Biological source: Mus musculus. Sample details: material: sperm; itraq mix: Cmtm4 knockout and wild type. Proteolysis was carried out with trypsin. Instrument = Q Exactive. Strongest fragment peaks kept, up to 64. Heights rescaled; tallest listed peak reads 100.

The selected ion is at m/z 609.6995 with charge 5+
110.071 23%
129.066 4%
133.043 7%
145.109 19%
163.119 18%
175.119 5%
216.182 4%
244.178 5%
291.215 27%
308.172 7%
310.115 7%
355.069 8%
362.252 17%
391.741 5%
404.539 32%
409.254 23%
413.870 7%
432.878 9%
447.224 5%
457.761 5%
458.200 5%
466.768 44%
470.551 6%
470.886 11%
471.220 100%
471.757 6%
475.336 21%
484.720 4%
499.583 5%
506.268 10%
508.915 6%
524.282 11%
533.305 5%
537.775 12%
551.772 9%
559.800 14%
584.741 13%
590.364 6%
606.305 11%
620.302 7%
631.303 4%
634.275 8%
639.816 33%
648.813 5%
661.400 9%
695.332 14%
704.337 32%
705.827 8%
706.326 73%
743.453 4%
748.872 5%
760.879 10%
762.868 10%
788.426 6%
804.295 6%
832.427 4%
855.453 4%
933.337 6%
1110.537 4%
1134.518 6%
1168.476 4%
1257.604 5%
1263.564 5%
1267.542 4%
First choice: (+144.10)-VHK(+144.10)EC(+57.02)C(+57.02)HGDLLEC(+57.02)ADDRADLAK(+144.10)
Posterior probability: 99%
Competing matches: none close
Mods: an iTRAQ 4-plex tag on the N-terminus, an iTRAQ 4-plex tag on K3, carbamidomethylation on C5, carbamidomethylation on C6, carbamidomethylation on C13 and an iTRAQ 4-plex tag on K22
Elemental formula: C117[13C]9H206N37[15N]3O41S3
Precursor error: -0.9 ppm
Share of listed intensity explained: 71%
Bonds covered: 19 of 21
Protein: Albumin (ALB, P02769)
Organism: Bos taurus
Order not fixed by the main ion series: H2-E4
Ions assigned: 110.071 [H immonium] | 133.043 [C(cam) immonium] | 145.109 [whole tag] | 216.182 [a1] | 244.178 [b1] | 291.215 [y1] | 310.115 [internal-HGD] | 362.252 [y2] | 391.741 [b4++] | 409.254 [y6++] | 413.870 [b7+++] | 432.878 [b8+++] | 457.761 [y7-H2O++] | 458.200 [internal-ADDR] | 466.768 [y7++] | 471.220 [b9+++] | 471.757 [b5++] | 475.336 [y3] | 508.915 [b10+++] | 524.282 [y8++] | 551.772 [b6++] | 559.800 [y9++] | 590.364 [y4] | 620.302 [b7++] | 631.303 [y10-NH3++] | 639.816 [y10++] | 648.813 [b8++] | 661.400 [y5] | 695.332 [y11-H2O++] | 704.337 [y11++] | 706.326 [b9++] | 760.879 [y12++] | 762.868 [b10++]